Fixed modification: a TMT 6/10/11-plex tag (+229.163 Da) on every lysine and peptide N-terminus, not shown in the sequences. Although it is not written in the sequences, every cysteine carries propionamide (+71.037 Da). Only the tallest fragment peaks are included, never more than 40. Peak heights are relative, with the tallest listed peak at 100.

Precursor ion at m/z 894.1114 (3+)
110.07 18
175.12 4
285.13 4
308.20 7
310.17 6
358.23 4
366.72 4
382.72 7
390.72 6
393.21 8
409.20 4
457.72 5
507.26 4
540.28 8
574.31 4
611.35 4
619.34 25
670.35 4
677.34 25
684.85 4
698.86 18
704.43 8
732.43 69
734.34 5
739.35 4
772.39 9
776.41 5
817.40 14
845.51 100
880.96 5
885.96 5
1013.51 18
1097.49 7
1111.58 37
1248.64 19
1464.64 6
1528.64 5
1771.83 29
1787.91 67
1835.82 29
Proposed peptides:
  QFNLIPPICEQAEYHM[Oxidation]FQR - high, 90%
Modifications: oxidation on M16
Formula: C118[13C]4H183N30[15N]O33S2
Theoretical neutral mass: 2679.3141 Da
Intensity explained: 53%
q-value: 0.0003
Protein's organism: Mus musculus
Measured neutral mass: 2679.312 Da
Peak annotations: 175.12 = y1, 734.34 = y5, 1097.49 = y8, 1528.64 = y11, 1835.82 = y14, 358.23 = b1, 619.34 = b3, 732.43 = b4, 845.51 = b5, 670.35 = y5-CH4SO, 1464.64 = y11-CH4SO, 1771.83 = y14-CH4SO, 704.43 = a4, 308.20 = internal IPP, 739.35 = internal PPICEQ, 110.07 = Imm-H

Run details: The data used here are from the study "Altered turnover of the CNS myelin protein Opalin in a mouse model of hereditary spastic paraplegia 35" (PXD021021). The sample was sourced from Mus musculus. Experimental condition: material: brain myelin; mixed conditions: wild type and FA2H knockout at 6, 13 and 17 months. The peptides come from proteins digested with trypsin. Acquisition was done on LTQ Orbitrap Velos. The peak lists were processed by MaxQuant, which moves fragments of known charge to their 1+ m/z.